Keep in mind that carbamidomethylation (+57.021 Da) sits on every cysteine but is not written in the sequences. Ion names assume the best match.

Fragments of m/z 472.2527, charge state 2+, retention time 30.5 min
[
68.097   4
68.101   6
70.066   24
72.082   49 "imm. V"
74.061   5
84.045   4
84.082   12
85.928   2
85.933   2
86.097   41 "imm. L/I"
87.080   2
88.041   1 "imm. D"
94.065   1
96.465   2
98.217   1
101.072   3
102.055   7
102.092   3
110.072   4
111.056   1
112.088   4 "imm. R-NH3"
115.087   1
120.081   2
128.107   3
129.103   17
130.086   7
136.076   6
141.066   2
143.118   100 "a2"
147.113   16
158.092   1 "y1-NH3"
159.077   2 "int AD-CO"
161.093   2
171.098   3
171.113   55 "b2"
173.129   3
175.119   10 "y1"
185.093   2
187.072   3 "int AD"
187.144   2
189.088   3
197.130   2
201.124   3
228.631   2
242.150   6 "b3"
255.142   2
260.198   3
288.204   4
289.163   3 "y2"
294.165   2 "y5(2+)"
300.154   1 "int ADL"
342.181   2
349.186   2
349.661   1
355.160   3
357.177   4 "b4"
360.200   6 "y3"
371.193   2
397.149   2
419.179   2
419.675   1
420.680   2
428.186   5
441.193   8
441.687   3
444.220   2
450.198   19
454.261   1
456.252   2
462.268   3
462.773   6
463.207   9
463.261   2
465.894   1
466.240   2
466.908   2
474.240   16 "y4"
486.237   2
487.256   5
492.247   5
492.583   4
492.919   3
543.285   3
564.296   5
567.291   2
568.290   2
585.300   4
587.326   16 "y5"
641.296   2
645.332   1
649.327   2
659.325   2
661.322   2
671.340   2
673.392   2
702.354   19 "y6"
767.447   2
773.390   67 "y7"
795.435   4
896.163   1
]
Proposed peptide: AVADLNANR
Reliability: 99%
Modifications: none | Formula: C38H66N14O14 | Theoretical neutral mass: 942.4883 Da | Precursor mass error: +2.7 ppm | Cleavages seen: 7 of 8 | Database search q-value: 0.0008 | From protein: Uncharacterized protein (WBGene00100589, A0A2A6BN50) | Neutral mass: 942.491 Da

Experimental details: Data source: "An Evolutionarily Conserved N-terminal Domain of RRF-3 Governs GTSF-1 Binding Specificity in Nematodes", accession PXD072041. Organisms in this study: Caenorhabditis briggsae and Pristionchus pacificus. Experimental condition: material: whole animals (gravid adults); genotype: wild type; treatment: IgG control (rabbit IgG); time: adult; extract: immunoprecipitation. The digesting enzyme was trypsin. Instrument used: Q Exactive Plus. Fragmentation used: HCD.